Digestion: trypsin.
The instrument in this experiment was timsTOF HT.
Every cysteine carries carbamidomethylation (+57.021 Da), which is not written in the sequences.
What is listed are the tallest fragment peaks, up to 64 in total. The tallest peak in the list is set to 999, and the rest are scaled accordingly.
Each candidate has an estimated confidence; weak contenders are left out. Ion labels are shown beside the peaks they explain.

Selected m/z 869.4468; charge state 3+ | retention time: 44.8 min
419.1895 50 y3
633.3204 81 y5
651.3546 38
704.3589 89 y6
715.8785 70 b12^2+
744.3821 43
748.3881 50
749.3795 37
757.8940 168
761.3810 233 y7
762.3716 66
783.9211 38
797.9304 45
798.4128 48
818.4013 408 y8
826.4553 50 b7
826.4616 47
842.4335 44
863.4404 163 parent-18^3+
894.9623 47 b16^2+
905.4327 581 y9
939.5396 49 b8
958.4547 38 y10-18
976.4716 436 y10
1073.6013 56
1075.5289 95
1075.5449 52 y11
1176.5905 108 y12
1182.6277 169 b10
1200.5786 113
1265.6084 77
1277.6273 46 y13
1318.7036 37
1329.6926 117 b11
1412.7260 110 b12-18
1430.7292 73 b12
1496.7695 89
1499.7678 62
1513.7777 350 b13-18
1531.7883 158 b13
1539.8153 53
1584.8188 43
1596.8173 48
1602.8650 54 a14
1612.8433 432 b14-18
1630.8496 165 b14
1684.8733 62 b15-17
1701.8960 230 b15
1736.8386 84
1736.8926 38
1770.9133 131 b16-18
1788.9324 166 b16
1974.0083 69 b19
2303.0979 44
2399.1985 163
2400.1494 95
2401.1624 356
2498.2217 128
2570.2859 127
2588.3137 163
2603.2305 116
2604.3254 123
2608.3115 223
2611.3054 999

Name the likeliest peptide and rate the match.
1. LRLSNQNLQDFTTVASGGATLDER (0.99)

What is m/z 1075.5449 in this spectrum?
The signal at m/z 1075.5449 is annotated y11: the last 11 residues (VASGGATLDER), charge 1+.

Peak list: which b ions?
b7, b8, b10, b11, b12, b13, b14, b15, b16 and b19.

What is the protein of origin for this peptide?
GEVED domain-containing protein (D1631_15790, A0A3M7TI95), residues 1009 to 1032; the same sequence is also encoded elsewhere (other genes: 1).